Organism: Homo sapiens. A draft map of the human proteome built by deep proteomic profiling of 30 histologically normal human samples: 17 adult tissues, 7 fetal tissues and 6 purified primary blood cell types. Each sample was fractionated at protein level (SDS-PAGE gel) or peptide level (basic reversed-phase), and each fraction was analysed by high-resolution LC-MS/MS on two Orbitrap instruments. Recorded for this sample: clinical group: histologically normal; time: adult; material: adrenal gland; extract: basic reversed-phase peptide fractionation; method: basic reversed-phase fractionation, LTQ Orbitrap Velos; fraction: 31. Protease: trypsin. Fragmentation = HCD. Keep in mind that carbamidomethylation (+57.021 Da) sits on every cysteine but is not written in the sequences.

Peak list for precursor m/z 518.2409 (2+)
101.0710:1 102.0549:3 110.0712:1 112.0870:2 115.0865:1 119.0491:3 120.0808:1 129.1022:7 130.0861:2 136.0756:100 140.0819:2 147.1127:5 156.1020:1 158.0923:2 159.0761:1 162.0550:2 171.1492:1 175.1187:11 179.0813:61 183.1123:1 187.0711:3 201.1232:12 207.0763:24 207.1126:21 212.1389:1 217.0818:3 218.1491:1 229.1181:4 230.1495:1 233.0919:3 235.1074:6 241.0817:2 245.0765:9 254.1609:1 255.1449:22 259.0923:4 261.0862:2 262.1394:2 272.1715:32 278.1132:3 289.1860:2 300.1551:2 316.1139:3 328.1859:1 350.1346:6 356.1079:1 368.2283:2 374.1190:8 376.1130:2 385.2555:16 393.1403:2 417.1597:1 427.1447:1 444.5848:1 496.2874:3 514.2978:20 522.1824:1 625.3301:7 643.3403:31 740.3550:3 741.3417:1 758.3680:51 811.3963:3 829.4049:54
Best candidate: (carb)-YADEEIPR
How sure: 0.99
Not ruled out: nothing close
Formula: C44H66N12O17; Intensity explained: 83%; Backbone bonds with an ion: 7 of 7; Neutral mass: 1034.467 Da
Interpreted peaks: 102.05: E immonium, 112.09: R-NH3 immonium, 136.08: Y immonium, 158.09: y1-NH3, 159.08: internal-AD-CO, 175.12: y1, 179.08: a1, 187.07: internal-AD, 207.08: b1, 217.08: internal-DE-CO, 241.08: internal-EE-H2O, 245.08: internal-DE, 254.16: y2-H2O, 255.14: y2-NH3, 259.09: internal-EE, 272.17: y2, 278.11: b2, 316.11: internal-ADE, 356.11: internal-DEE-H2O, 368.23: y3-NH3, 374.12: internal-DEE, 385.26: y3, 393.14: b3, 496.29: y4-H2O, 514.30: y4, 522.18: b4, 625.33: y5-H2O, 643.34: y5, 740.36: y6-H2O, 741.34: y6-NH3, 758.37: y6, 811.40: y7-H2O, 829.40: y7